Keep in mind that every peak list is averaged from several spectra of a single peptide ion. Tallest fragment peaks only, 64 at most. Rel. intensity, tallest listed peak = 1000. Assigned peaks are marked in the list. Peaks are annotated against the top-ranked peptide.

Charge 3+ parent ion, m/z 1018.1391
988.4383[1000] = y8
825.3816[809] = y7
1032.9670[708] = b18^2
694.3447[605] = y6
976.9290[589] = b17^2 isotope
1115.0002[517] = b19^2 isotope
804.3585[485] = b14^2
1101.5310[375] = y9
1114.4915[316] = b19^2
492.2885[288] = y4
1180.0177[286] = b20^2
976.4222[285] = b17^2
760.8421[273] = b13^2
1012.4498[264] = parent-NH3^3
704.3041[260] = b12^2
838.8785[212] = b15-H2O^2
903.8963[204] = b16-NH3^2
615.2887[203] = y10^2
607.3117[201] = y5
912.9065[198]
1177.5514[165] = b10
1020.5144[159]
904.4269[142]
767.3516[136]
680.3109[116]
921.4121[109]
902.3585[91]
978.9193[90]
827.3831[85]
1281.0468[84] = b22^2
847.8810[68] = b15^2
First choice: C(cam)YLLRPTDSADDLSSEQIYMSDGFIR
Chance of being right: 90%
Mods: carbamidomethylation on C1
Calculated monoisotopic mass: 3051.3954 Da
Share of listed intensity explained: 88%

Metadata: Taxon: Zea mays. Frag. method: CID.